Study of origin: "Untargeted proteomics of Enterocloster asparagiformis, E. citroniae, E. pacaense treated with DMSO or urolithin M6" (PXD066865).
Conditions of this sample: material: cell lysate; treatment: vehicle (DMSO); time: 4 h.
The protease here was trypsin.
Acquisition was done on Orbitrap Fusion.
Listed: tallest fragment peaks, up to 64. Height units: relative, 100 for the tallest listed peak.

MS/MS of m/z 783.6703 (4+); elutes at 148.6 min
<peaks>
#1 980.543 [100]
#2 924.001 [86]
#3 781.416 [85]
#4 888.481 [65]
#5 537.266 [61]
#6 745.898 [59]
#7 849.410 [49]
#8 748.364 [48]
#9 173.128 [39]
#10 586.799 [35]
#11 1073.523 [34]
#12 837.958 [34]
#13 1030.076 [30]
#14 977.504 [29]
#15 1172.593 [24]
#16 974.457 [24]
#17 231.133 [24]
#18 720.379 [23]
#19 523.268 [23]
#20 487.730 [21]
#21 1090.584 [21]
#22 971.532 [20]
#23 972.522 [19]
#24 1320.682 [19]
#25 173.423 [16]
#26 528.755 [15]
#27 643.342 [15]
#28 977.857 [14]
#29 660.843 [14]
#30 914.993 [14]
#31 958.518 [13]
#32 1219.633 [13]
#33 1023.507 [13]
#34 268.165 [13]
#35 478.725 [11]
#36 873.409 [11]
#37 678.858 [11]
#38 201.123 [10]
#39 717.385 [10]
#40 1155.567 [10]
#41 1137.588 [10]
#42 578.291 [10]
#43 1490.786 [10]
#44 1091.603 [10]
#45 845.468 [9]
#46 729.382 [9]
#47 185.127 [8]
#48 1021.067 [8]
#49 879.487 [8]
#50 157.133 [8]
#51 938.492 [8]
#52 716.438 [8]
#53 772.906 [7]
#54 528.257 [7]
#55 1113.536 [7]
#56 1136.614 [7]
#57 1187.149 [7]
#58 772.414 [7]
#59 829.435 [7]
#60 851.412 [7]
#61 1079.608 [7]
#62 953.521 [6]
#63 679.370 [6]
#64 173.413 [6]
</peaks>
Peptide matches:
* SLGSNNK[Carboxymethyl]TNVVLATLAGLTELKTPEEFAR - 70%
Marked peaks:
| m/z | ion |
|---|---|
| 157.133 | int LA-CO |
| 173.128 | a2 |
| 185.127 | int LA |
| 201.123 | b2 |
| 478.725 | b9-H2O^2 |
| 487.730 | b9^2 |
| 528.257 | b10-H2O^2 |
| 528.755 | b10-NH3^2 |
| 537.266 | b10^2 |
| 578.291 | b11-NH3^2 |
| 586.799 | b11^2 |
| 643.342 | b12^2 |
| 660.843 | y11^2 |
| 678.858 | b13^2 |
| 717.385 | y12^2 |
| 720.379 | b14-H2O^2 |
| 729.382 | b14^2 |
| 745.898 | y13^2 |
| 748.364 | y6 |
| 772.414 | y14-H2O^2 |
| 772.906 | y14-NH3^2 |
| 781.416 | y14^2 |
| 829.435 | y15-NH3^2 |
| 837.958 | y15^2 |
| 849.410 | y7 |
| 888.481 | y16^2 |
| 914.993 | y17-H2O^2 |
| 924.001 | y17^2 |
| 971.532 | y18-H2O^2 |
| 974.457 | b9 |
| 977.504 | y8 |
| 977.857 | y27^3 |
| 980.543 | y18^2 |
| 1021.067 | y19-H2O^2 |
| 1030.076 | y19^2 |
| 1073.523 | b10 |
| 1079.608 | y20^2 |
| 1090.584 | y9 |
| 1155.567 | b11-NH3 |
| 1172.593 | b11 |
| 1187.149 | y22^2 |
| 1219.633 | y10 |
| 1320.682 | y11 |
| 1490.786 | y13 |